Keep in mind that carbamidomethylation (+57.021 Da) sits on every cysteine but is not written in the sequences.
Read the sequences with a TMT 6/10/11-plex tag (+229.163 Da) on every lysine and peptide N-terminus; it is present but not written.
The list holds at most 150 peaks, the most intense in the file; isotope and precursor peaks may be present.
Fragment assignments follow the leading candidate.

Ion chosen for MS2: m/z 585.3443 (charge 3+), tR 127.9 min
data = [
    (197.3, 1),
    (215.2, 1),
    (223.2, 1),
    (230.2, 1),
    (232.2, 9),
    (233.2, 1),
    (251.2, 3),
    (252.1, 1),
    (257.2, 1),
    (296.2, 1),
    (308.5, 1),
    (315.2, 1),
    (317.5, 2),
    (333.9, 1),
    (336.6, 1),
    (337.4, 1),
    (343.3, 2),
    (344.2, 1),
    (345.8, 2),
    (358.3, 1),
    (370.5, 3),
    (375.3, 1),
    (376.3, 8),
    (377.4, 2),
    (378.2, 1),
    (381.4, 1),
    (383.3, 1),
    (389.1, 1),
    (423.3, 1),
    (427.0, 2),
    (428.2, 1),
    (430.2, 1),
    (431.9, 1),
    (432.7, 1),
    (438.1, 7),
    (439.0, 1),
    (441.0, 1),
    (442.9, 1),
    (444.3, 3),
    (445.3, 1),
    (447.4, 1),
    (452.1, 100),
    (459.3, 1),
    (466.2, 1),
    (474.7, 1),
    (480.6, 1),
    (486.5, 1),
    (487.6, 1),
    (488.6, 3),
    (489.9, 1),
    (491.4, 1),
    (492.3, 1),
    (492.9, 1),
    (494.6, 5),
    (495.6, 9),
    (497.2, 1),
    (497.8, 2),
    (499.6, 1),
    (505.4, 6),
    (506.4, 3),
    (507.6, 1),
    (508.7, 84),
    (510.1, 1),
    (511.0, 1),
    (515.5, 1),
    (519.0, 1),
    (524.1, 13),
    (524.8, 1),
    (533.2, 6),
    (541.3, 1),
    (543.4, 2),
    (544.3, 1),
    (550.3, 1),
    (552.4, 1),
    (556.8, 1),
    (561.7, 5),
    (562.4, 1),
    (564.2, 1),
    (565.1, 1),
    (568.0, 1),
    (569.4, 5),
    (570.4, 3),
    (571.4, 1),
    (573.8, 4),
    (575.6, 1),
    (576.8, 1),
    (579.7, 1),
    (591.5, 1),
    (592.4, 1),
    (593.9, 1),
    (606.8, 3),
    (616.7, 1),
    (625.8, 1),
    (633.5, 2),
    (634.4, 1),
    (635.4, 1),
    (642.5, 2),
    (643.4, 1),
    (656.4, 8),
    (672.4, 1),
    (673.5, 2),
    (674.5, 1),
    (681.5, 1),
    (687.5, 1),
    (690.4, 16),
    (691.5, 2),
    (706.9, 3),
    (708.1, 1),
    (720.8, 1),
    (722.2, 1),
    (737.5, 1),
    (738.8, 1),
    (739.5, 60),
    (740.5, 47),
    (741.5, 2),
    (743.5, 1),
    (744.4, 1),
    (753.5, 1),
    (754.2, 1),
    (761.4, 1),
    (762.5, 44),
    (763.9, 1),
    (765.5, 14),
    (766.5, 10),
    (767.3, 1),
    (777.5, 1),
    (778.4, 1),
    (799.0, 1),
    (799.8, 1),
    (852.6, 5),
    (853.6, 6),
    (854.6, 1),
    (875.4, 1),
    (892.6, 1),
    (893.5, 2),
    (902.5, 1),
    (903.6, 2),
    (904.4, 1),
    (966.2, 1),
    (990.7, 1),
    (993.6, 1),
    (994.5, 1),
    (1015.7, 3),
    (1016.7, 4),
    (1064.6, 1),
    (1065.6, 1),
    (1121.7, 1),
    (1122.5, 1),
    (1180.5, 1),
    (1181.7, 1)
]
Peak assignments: 232.2 -> y2 | 370.5 -> y7 2+ | 444.3 -> y4 | 452.1 -> b6 2+ | 495.6 -> y9 2+ | 508.7 -> b7 2+ | 543.4 -> y5 | 544.3 -> y5 isotope | 569.4 -> b3 | 739.5 -> y7 | 765.5 -> b5 | 852.6 -> y8 | 1015.7 -> b7
Match: IPEPVHLPVVPDGR
Certainty: 99%
Competing matches: nothing close
Modifications: only the fixed ones
Molecular formula: C78[13C]4H133N20[15N]O21
Cleavages seen: 7 of 13
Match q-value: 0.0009
From protein: ABI gene family member 3 (ABI3, Q9P2A4)
Location: 188-201
Protein's organism: Homo sapiens

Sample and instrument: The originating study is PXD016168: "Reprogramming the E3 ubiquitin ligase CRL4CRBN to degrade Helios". Origin (species): Homo sapiens. Sample conditions: run type: fraction series; strain: Jurkat; material: cells; health: T-cell acute lymphoblastic leukemia cell line; time: 4 hours; tmt channels: vehicle (DMSO) x3, ALV1 1 µM, ALV2 1 µM; fraction: 17. Digestion: trypsin. Fragmentation by CID; spectra measured on Orbitrap Fusion Lumos. Expect fragment mass errors of up to 0.5 m/z.